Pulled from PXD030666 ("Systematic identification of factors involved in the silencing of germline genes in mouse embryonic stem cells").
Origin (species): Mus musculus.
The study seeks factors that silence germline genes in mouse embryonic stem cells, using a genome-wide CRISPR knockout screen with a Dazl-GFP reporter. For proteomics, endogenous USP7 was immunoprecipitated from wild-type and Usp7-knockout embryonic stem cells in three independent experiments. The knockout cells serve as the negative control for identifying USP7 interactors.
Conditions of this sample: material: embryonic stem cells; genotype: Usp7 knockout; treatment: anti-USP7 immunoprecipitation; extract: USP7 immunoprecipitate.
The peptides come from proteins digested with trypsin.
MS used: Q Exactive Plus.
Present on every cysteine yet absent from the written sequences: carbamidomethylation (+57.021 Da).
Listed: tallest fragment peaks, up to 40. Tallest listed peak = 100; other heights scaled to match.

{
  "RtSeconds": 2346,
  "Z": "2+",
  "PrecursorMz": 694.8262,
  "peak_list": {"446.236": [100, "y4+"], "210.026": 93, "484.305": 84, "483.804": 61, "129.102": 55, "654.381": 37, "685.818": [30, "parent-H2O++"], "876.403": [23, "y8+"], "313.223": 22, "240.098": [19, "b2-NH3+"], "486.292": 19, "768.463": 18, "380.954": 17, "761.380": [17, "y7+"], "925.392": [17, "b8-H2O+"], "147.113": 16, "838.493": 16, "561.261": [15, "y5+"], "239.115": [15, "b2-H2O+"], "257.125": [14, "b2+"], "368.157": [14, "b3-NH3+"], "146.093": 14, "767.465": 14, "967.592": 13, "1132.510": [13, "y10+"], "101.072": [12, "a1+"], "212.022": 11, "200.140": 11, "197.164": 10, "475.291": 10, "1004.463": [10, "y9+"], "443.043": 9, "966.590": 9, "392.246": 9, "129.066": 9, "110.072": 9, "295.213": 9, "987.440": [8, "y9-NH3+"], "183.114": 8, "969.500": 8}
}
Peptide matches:
1. QQQQDSIDPSSR - 99%
Mods: none | Elemental formula: C54H89N19O24 | Theoretical neutral mass: 1387.6328 Da | Mass error: +3.6 ppm | Share of listed intensity explained: 34% | Bond coverage: 6 of 11 | Protein match: Histone-lysine N-methyltransferase 2C (Kmt2c, Q8BRH4) | Measured neutral mass: 1387.638 Da